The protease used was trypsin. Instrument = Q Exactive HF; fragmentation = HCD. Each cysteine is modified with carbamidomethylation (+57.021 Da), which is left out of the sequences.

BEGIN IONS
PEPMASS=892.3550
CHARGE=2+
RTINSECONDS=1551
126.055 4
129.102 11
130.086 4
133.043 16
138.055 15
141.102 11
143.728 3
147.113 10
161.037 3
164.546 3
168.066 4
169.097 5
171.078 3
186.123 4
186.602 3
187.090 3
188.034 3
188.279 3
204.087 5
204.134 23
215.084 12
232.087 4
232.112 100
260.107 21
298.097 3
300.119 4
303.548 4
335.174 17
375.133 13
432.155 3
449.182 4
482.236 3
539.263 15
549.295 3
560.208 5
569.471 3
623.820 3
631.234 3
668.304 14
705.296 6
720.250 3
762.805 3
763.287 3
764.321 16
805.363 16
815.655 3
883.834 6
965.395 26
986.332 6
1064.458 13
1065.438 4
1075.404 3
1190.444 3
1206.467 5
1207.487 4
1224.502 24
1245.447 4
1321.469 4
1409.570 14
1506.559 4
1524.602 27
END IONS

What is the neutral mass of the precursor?
Neutral mass = 2 × (m/z − 1.00728) = 1782.695 Da.

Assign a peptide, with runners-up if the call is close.
1. CVN[Deamidated]GQCVCHEGFMGK - very high, 99%

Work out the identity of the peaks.
129.102 is y1-H2O+ | 130.086 is y1-NH3+ | 133.043 is a1+ | 147.113 is y1+ | 186.123 is y2-H2O+ | 204.134 is y2+ | 232.112 is a2+ | 260.107 is b2+ | 298.097 is int. CH | 335.174 is y3+ | 375.133 is b3+ | 432.155 is b4+ | 482.236 is y4+ | 539.263 is y5+ | 560.208 is b5+ | 668.304 is y6+ | 705.296 is y12++ | 720.250 is b6+ | 762.805 is y13++ | 805.363 is y7+ | 883.834 is precursor-NH3++ | 965.395 is y8+ | 1064.458 is y9+ | 1206.467 is y10-H2O+ | 1224.502 is y10+ | 1245.447 is b10+ | 1409.570 is y12+ | 1524.602 is y13+